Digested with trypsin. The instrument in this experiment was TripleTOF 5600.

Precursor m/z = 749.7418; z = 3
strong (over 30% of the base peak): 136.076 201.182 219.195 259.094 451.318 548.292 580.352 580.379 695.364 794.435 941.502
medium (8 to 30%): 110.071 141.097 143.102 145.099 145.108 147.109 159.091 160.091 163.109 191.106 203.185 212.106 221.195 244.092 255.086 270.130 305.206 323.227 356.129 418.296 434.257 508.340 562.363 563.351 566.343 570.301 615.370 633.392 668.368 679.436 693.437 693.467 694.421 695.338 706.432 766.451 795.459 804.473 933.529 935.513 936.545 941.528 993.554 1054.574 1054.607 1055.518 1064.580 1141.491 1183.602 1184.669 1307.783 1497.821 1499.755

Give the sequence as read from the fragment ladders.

With m/z 749.7418 and charge 3+, the precursor has a neutral mass of 2246.204 Da.

y series from the C-terminal end, starting value H2O + H+ (19.018):
y1 451.318: +432.300 = K(+304.21)
y2 580.352: +129.034 = E
y3 693.437: +113.085 = L/I
y? 1064.580: +371.143 = a stretch that the mass alone does not identify
Going from the last y ion to the whole peptide (MH+): 1182.63 = a stretch that the mass alone does not identify

b ions: N-terminus first, starting mass one proton (1.007):
b1 434.257: +433.250 = E with the terminal +304.21
b2 548.292: +114.035 = N
b3 695.364: +147.072 = F
b4 794.435: +99.071 = V
b5 941.502: +147.067 = F
b6 1054.574: +113.072 = L/I

Between the cleavages of b 1054.574 and y 1064.580, by the precursor mass: 129.06 = E

Reading, N- to C-terminus: [iTRAQ8plex]-ENFVFLE(371.143 Da)LEK[iTRAQ8plex] (unresolved stretches are given as masses). I and L are not distinguished.

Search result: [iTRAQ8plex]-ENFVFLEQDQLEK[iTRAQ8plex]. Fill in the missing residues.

The gap of 371.143 is QDQ, calculated 371.144.
The peptide's calculated mass is 2246.204 Da.

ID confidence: 0.99
Assigned peaks:
451.318 → y1
580.352 → y2
693.437 → y3
936.545 → y5
1064.580 → y6
434.257 → b1
548.292 → b2
695.364 → b3
794.435 → b4
941.502 → b5
1054.574 → b6
804.473 → y4-17